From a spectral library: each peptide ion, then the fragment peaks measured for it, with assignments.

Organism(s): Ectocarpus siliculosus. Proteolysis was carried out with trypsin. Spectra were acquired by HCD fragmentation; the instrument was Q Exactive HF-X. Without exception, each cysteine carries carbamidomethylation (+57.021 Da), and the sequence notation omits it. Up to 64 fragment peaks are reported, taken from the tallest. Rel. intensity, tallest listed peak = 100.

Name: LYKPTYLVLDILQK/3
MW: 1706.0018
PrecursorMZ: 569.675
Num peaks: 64
120.081 17
123.117 7
129.102 38 y1-H2O
130.086 7 y1-NH3
132.081 8
136.076 45 Y immonium
141.102 45
143.081 7
147.113 16 y1
159.091 17
171.112 7 internal-PT-CO
175.119 11
181.097 6 internal-PT-H2O
185.165 19 internal-LV-CO
187.087 17
199.107 7 internal-PT
201.123 10 internal-LD-CO
202.107 11
213.159 10 internal-LV
228.135 7
229.117 15 internal-LD
234.145 9
242.148 12 internal-LQ
249.159 23 a2
257.160 14 y2-H2O
258.144 29 y2-NH3
272.176 30
275.171 26 y2
277.154 10 b2
300.170 30 y5-NH3++
328.186 9 internal-VLD
342.202 24 internal-LDI
344.160 7 internal-PTY-H2O
362.170 15 internal-PTY
369.712 10
388.255 27 y3
420.223 12
426.256 10
428.214 6
441.208 8
441.271 6 internal-LVLD
447.258 7
455.289 8 internal-LDIL
458.235 19
475.255 21 internal-PTYL
490.266 11 internal-YKPT
501.339 28 y4
549.267 6
574.322 7 internal-PTYLV
603.350 21 b5
605.308 9
616.365 56 y5
620.304 9
692.333 33
702.415 7
707.333 29
729.450 76 y6
766.412 43 b6
828.516 36 y7
838.372 24
839.401 100
879.497 40 b7
937.443 10
978.566 11 b8
Confidence: near certain